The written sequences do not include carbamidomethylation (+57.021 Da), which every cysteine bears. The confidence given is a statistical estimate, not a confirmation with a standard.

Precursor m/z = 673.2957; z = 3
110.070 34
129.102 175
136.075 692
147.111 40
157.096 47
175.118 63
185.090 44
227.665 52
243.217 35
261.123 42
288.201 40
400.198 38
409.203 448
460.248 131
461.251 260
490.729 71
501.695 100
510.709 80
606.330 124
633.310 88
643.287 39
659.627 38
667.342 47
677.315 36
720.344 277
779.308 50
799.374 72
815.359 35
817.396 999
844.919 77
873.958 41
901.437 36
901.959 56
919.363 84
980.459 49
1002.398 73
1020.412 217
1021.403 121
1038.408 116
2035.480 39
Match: YPVCGSDGTTYPSGCQLR
Posterior probability: 90%
Alternatives: none
PTMs: only the fixed ones
Elemental formula: C84H128N24O30S2
Matched intensity: 68%
Backbone bonds with an ion: 8 of 17
Protein: Insulin-like growth factor-binding protein 7 (IGFBP7, Q16270)
Residues: 117-134
Species: Homo sapiens
Neutral mass: 2016.865 Da
Order not fixed by the main ion series: Y1-P2, V3-D7, G8-T10, G14-Q16
Peak identities:
imm(Y)	136.075
internal PS-CO	157.096
y1	175.118
internal PS	185.090
b2	261.123
y2	288.201
y7-H2O++	400.198
y7++	409.203
y8++	490.729
y5	633.310
internal PSGCQL	643.287
y6	720.344
b7	779.308
y7-H2O	799.374
y7	817.396
b9-H2O	919.363
y8	980.459
b10-H2O	1020.412
b10	1038.408

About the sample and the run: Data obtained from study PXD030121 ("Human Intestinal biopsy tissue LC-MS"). The biological material was derived from Homo sapiens. Sample details: material: colon biopsy tissue; clinical group: severe ulcerative colitis; treatment: none (no infliximab history). The protease used was trypsin. Instrument: Orbitrap Exploris 480, HCD.